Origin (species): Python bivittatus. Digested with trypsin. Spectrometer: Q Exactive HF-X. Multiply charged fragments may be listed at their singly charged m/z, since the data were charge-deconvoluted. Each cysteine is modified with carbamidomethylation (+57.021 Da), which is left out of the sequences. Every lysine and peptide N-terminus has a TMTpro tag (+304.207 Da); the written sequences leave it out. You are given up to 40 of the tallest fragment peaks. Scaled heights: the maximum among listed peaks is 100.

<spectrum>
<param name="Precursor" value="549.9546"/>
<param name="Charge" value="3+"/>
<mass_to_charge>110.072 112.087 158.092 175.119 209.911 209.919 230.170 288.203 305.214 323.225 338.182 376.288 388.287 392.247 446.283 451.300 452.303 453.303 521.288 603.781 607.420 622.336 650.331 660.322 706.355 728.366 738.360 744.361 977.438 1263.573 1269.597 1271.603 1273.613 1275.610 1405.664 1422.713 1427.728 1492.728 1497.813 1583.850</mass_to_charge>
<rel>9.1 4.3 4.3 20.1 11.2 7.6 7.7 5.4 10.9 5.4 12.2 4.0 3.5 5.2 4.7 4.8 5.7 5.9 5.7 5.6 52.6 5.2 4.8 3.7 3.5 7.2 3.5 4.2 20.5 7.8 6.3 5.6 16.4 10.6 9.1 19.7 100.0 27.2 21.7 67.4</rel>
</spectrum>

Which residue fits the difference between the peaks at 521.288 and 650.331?
The two peaks differ by 129.043; this matches glutamate (E), residue mass 129.043.

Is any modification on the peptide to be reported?
Yes. Modification list: oxidation on M4.

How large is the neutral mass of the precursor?
Take the m/z, subtract 1.00728, multiply what remains by 3, and you get 1646.842 Da.

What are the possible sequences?
SEEM(+15.99)EDKR
Assignment confidence: confident
Close rivals: nothing close

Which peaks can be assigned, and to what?
112.087 is R-NH3 immonium; 158.092 is y1-NH3; 175.119 is y1; 305.214 is whole tag; 392.247 is b1; 521.288 is b2; 607.420 is y2; 622.336 is a3; 650.331 is b3; 728.366 is b7-H2O++; 977.438 is b6-CH4SO